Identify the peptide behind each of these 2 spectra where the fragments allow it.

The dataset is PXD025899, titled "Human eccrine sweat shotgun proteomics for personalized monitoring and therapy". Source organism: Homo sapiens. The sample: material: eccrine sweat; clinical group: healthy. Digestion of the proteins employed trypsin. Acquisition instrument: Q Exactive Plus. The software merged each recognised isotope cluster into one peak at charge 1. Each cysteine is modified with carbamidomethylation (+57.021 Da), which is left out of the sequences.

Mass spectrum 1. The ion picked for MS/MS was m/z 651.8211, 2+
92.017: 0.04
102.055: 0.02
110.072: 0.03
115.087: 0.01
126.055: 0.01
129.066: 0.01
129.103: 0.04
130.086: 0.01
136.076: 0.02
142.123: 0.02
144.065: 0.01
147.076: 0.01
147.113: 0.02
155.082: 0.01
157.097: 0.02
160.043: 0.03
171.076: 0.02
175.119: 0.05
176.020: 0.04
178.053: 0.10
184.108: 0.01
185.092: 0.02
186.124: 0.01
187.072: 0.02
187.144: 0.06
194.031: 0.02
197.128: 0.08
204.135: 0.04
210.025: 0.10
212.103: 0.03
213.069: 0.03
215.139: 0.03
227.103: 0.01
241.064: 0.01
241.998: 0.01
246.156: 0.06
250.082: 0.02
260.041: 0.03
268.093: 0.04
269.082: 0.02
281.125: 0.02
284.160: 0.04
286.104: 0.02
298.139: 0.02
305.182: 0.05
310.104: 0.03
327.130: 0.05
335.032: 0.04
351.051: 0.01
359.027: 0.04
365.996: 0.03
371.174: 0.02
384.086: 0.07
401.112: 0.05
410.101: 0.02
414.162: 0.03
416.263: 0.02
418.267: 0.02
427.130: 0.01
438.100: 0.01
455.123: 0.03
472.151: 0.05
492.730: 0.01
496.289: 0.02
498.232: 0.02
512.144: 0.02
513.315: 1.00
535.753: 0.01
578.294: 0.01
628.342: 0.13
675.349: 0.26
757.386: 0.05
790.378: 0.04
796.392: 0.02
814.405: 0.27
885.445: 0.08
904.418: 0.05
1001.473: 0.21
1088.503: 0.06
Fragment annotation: 129.103 -> y1-H2O, 130.086 -> y1-NH3, 147.113 -> y1, 186.124 -> y2-H2O, 187.144 -> a2, 197.128 -> b2-H2O, 204.135 -> y2, 215.139 -> b2, 284.160 -> b3-H2O, 305.182 -> y3, 327.130 -> int(PND), 371.174 -> int(PCL), 414.162 -> int(SPND), 418.267 -> y4, 492.730 -> y9-NH3²⁺, 535.753 -> y10-H2O²⁺, 578.294 -> y5, 675.349 -> y6, 790.378 -> y7, 904.418 -> y8, 1001.473 -> y9, 1088.503 -> y10
Possible peptides:
1. ITSPNDPCLTGK	near certain
Modifications: only the fixed ones; Molecular formula: C54H91N15O20S; Calculated mass: 1301.6286 Da; Precursor mass error: -0.7 ppm

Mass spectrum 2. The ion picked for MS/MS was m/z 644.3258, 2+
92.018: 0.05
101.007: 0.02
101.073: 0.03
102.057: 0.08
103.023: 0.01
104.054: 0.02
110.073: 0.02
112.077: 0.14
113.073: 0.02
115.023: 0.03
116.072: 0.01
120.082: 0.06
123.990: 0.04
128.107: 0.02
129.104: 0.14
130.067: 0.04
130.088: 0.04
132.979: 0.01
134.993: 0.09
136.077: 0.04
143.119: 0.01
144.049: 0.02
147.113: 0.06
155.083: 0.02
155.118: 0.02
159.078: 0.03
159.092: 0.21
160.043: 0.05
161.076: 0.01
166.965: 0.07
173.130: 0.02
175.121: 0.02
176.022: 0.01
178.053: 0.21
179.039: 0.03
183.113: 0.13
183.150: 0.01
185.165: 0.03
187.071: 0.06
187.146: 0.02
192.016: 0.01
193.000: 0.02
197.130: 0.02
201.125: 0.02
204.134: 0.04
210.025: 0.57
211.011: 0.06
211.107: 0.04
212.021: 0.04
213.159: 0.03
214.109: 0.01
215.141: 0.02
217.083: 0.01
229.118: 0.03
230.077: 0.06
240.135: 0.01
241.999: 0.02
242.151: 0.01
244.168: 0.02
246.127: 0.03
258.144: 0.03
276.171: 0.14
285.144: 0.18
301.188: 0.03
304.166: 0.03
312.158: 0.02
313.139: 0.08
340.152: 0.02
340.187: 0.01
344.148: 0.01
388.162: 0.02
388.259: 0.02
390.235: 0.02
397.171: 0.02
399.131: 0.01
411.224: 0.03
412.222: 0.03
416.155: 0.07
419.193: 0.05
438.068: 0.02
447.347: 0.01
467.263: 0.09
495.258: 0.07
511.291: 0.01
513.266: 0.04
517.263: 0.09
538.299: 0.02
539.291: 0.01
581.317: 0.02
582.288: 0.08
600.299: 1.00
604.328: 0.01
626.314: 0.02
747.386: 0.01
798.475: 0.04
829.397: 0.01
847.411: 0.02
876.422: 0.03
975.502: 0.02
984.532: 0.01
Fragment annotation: none
Possible peptides: not identified